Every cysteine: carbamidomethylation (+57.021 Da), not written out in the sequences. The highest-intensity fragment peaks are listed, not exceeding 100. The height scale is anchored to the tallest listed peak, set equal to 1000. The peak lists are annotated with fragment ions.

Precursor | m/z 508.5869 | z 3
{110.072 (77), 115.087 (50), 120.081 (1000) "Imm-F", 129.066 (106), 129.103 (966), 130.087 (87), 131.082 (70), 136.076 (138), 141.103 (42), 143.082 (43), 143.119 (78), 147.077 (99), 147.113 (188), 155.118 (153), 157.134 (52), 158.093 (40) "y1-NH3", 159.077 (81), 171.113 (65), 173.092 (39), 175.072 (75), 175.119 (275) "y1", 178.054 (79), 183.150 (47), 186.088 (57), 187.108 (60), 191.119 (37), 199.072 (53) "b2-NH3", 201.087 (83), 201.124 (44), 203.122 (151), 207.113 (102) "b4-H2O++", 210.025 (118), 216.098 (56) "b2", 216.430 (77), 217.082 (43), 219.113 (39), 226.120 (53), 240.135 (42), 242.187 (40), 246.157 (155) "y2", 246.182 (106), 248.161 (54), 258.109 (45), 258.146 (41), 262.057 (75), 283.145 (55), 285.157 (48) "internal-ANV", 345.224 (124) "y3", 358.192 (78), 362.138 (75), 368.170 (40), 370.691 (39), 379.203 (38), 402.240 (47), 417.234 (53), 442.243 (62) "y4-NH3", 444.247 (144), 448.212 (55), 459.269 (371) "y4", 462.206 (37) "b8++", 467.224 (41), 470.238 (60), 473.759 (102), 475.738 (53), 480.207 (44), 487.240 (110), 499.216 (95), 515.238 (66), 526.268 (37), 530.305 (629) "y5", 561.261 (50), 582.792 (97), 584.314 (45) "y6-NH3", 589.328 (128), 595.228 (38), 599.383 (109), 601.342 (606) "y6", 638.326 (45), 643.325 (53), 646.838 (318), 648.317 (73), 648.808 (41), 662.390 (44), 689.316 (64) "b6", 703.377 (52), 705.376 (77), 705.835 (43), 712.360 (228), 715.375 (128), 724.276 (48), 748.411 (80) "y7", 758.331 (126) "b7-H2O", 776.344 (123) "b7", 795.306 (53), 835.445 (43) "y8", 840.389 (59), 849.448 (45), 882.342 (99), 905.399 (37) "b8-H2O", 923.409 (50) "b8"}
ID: TNKSEESFAANVAR
Assignment confidence: 0.99
Modifications: none | Elemental formula: C63H102N20O24 | Error: +0.8 ppm | Explained intensity: 38% | Backbone bonds with an ion: 9 of 13 | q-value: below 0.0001 | Species: Ectocarpus siliculosus | Order not shown by the fragments: T1-N2, K3-E6

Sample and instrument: The sample originates from Ectocarpus siliculosus. Experimental condition: strain: Ec32; material: histones from isolated nuclei; extract: acid-extracted histones, SDS-PAGE gel band, protease digest. Proteins were digested with trypsin. Acquisition details: instrument Q Exactive HF-X, fragmentation HCD.